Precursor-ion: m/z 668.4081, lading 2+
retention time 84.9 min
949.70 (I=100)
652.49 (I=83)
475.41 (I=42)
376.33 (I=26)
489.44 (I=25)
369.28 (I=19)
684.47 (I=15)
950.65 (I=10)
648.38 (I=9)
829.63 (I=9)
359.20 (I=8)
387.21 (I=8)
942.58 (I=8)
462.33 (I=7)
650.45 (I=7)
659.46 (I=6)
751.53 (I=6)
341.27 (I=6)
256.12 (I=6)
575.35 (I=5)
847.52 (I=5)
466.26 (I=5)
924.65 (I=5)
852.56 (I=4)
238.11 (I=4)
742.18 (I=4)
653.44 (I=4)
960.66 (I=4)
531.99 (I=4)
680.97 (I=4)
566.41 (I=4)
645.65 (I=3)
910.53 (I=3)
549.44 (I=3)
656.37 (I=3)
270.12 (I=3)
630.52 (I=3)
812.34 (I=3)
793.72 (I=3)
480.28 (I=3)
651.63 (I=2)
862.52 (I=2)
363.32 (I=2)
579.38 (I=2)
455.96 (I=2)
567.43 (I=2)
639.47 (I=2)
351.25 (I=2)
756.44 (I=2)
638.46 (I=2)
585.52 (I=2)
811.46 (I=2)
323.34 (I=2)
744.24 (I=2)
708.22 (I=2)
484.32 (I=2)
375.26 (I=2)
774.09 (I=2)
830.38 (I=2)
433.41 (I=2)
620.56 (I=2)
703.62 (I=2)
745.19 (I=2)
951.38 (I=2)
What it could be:
  VSSLPTVYLK(+229.16)	99%
Mods: a TMT 6/10/11-plex tag on K10 | Monoisotopic mass: 1334.8012 Da | Mass error: +0.3 ppm | Explained intensity: 75% | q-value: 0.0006
Interpreted peaks:
949.70 (I=100) y6
652.49 (I=83) y3
475.41 (I=42) y6^2
376.33 (I=26) y1
489.44 (I=25) y2
369.28 (I=19) b4-18
684.47 (I=15) b7
950.65 (I=10) y6 isotope
648.38 (I=9) ?
829.63 (I=9) b8-18
359.20 (I=8) a4
387.21 (I=8) b4
942.58 (I=8) b9-18
462.33 (I=7) ?
650.45 (I=7) ?
659.46 (I=6) p-18^2
751.53 (I=6) y4
341.27 (I=6) ?
256.12 (I=6) b3-18
575.35 (I=5) ?
847.52 (I=5) b8
466.26 (I=5) ?
924.65 (I=5) ?
852.56 (I=4) y5
238.11 (I=4) ?
742.18 (I=4) ?
653.44 (I=4) y3 isotope
960.66 (I=4) b9
531.99 (I=4) y7^2
680.97 (I=4) ?
566.41 (I=4) ?
645.65 (I=3) ?
910.53 (I=3) ?
549.44 (I=3) ?
656.37 (I=3) ?
270.12 (I=3) ?
630.52 (I=3) ?
812.34 (I=3) ?
793.72 (I=3) ?
480.28 (I=3) ?
651.63 (I=2) ?
862.52 (I=2) ?
363.32 (I=2) ?
579.38 (I=2) ?
455.96 (I=2) ?
567.43 (I=2) ?
639.47 (I=2) ?
351.25 (I=2) ?
756.44 (I=2) ?
638.46 (I=2) ?
585.52 (I=2) ?
811.46 (I=2) ?
323.34 (I=2) ?
744.24 (I=2) ?
708.22 (I=2) ?
484.32 (I=2) b5
375.26 (I=2) ?
774.09 (I=2) ?
830.38 (I=2) ?
433.41 (I=2) ?
620.56 (I=2) ?
703.62 (I=2) ?
745.19 (I=2) ?
951.38 (I=2) ?

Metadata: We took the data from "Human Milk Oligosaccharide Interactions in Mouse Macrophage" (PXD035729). Organism: Mus musculus. Sample details: strain: RAW 264.7; material: macrophage cells; extract: streptavidin enrichment of probe-crosslinked proteins. enzyme=trypsin. Acquired with CID fragmentation. Expect fragment mass errors of up to 0.5 m/z.